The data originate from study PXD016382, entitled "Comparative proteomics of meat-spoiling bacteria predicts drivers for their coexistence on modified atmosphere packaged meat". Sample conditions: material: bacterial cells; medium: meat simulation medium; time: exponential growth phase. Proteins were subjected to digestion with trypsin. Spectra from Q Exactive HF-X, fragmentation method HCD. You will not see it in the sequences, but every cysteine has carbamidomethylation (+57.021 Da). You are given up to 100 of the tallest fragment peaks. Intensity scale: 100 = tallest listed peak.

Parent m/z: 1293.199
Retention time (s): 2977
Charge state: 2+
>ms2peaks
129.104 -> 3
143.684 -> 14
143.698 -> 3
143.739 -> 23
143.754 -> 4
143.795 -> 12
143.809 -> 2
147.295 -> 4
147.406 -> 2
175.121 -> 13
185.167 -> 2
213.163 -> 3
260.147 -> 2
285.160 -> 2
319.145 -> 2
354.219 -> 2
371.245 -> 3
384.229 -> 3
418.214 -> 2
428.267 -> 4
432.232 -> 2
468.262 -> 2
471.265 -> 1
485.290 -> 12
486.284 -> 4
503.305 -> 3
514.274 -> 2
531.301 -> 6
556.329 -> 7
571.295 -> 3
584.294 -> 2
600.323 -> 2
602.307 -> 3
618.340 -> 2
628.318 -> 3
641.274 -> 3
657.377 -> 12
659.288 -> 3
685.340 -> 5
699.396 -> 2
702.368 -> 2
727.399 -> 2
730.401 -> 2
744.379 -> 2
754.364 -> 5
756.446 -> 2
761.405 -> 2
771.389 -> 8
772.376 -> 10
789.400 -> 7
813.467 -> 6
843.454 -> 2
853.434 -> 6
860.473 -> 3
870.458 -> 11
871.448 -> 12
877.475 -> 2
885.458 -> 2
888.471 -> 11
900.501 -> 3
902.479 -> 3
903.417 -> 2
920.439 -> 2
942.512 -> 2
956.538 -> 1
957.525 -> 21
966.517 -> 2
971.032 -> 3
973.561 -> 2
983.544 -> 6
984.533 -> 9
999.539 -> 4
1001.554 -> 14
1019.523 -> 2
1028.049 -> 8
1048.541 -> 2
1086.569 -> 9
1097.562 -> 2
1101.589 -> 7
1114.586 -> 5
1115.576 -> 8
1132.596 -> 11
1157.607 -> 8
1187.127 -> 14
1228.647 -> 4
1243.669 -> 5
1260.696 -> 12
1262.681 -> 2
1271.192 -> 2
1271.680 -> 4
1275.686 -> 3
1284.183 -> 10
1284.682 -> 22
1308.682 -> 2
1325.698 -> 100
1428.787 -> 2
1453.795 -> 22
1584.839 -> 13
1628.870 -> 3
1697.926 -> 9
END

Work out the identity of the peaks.
y1 (175.121); a2 (185.167); b2 (213.163); internal MK (260.147); internal LGN (285.160); internal GNF (319.145); y3-NH3 (354.219); y3 (371.245); b4 (384.229); y4 (428.267); internal LGNF (432.232); y5-NH3 (468.262); y5 (485.290); a5 (503.305); b5-NH3 (514.274); b5 (531.301); y6 (556.329); b6-NH3 (571.295); b7-NH3 (628.318); y7 (657.377); b8-NH3 (685.340); b8 (702.368); y16²⁺ (727.399); y8 (756.446); a9 (761.405); b9-H2O (771.389); b9-NH3 (772.376); b9 (789.400); y9 (813.467); b18²⁺ (843.454); a10 (860.473); b10-H2O (870.458); b10-NH3 (871.448); b10 (888.471); y10 (900.501); y20²⁺ (942.512); y11 (957.525); y21²⁺ (971.032); a11 (973.561); b11-H2O (983.544); b11-NH3 (984.533); y22²⁺ (999.539); b11 (1001.554); y23²⁺ (1028.049); y12 (1086.569); y24²⁺ (1101.589); b12-H2O (1114.586); b12-NH3 (1115.576); b12 (1132.596); y13 (1157.607); y26²⁺ (1187.127); y14 (1228.647); y27²⁺ (1243.669); b13 (1260.696); p-H2O²⁺ (1284.183); p-NH3²⁺ (1284.682); y15-NH3 (1308.682); y15 (1325.698); b15 (1428.787); y16 (1453.795); y17 (1584.839); b17 (1628.870); y18 (1697.926)

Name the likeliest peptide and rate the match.
VLGNFGGGSVLMKPAAEGSGVTAGGPVR (0.99)

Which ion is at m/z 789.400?
m/z 789.400 is identified as b9, representing the first 9 residues (VLGNFGGGS), charge 1+.